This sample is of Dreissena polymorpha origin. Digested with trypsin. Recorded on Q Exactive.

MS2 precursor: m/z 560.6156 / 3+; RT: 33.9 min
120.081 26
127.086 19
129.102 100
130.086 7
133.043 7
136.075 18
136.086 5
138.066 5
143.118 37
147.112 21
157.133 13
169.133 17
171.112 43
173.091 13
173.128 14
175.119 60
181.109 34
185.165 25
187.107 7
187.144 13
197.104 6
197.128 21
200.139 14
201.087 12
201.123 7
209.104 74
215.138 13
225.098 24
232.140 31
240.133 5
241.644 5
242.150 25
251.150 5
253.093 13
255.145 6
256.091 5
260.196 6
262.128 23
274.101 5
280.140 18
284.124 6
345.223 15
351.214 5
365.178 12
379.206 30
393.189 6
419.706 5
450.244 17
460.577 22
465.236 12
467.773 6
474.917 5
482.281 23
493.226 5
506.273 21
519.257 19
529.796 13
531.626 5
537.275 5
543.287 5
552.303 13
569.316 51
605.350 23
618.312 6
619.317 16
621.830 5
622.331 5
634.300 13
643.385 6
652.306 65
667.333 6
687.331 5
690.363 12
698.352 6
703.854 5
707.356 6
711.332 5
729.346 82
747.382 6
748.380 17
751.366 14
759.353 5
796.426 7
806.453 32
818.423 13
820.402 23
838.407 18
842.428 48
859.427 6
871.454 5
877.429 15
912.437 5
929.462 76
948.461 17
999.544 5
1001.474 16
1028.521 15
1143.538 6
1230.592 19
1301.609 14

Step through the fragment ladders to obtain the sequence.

For precursor m/z 560.6156 and charge 3+: neutral mass 1678.825 Da.

From a start of water plus a proton (19.018), the y ions read from the C-terminal end:
y1 175.119: +156.101 = R
y2 232.140: +57.021 = G
y3 345.223: +113.083 = L/I
y4 482.281: +137.058 = H
y5 569.316: +87.035 = S
y6 729.346: +160.030 = C(+57.02)
y7 842.428: +113.082 = L/I
y8 929.462: +87.034 = S
y9 1028.521: +99.059 = V
y10 1143.538: +115.017 = D
y12 1301.609: +158.071 = a gap that fits A + S, or G + T (order open)
From the last y ion up to MH+: 378.22 = a stretch of undetermined residues

b series | from N-terminus | start H+ (1.007):
b2 209.104: +208.097 = a gap that fits A + H (order open)
b3 280.140: +71.036 = A
b4 379.206: +99.066 = V
b5 450.244: +71.038 = A
b6 537.275: +87.031 = S
b7 652.306: +115.031 = D
b8 751.366: +99.060 = V
b9 838.407: +87.041 = S

From these steps alone: (208.097 Da)AVASDVSLC[Carbamidomethyl]SHLGR. Each L may be isoleucine.

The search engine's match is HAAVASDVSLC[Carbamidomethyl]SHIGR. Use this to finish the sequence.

208.097 = HA (calculated 208.096)
Peptide mass: 1678.821 Da (calculated).

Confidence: 99%
Labelled peaks: 175.119 (y1+), 232.140 (y2+), 345.223 (y3+), 482.281 (y4+), 241.644 (y4++), 569.316 (y5+), 729.346 (y6+), 365.178 (y6++), 842.428 (y7+), 929.462 (y8+), 465.236 (y8++), 1028.521 (y9+), 1143.538 (y10+), 1230.592 (y11+), 1301.609 (y12+), 209.104 (b2+), 280.140 (b3+), 379.206 (b4+), 450.244 (b5+), 537.275 (b6+), 652.306 (b7+), 751.366 (b8+), 838.407 (b9+), 419.706 (b9++), 711.332 (y6-H2O+), 912.437 (y8-NH3+), 262.128 (b3-H2O+), 634.300 (b7-H2O+), 820.402 (b9-H2O+), 181.109 (a2+), 351.214 (a4+), 143.118 (internal AV-CO), 171.112 (internal AV), 173.128 (internal SL-CO), 187.107 (internal VS), 197.104 (internal SH-CO), 201.123 (internal SL), 225.098 (internal SH), 242.150 (internal AAV), 251.150 (internal HI), 256.091 (internal ASD-H2O), 274.101 (internal ASD), 133.043 (Imm-C(cam))